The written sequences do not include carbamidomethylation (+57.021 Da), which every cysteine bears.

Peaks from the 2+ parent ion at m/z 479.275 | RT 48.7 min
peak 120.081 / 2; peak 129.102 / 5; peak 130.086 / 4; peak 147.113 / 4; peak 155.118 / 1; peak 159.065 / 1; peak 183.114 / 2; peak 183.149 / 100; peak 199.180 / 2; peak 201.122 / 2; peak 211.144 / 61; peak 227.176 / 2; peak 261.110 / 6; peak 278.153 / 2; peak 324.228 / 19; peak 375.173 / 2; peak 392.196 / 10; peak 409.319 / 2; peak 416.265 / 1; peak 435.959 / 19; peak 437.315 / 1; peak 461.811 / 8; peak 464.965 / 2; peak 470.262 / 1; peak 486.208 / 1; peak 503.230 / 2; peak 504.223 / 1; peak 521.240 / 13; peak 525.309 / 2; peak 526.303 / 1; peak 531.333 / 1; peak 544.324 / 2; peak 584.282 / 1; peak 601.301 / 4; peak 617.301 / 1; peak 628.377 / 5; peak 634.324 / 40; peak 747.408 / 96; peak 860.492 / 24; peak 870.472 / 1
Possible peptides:
- PLLIENMK: near certain
PTMs: none
Bond coverage: 7 of 7
From protein: Anterior gradient protein 3 (AGR3, Q8TD06)
Taxon: Homo sapiens
Precursor neutral mass: 956.535 Da
Residues the ladder does not order: none
What each peak is: 129.102 is y1-18, 130.086 is y1-17, 147.113 is y1, 183.149 is a2, 199.180 is int. LL-28, 211.144 is b2, 227.176 is int. LL, 278.153 is y2, 324.228 is b3, 375.173 is y3-17, 392.196 is y3, 409.319 is a4, 437.315 is b4, 470.262 is int. LIEN, 503.230 is y4-18, 521.240 is y4, 617.301 is y5-17, 634.324 is y5, 747.408 is y6, 860.492 is y7

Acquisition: organism=Homo sapiens. Fragmentation = HCD.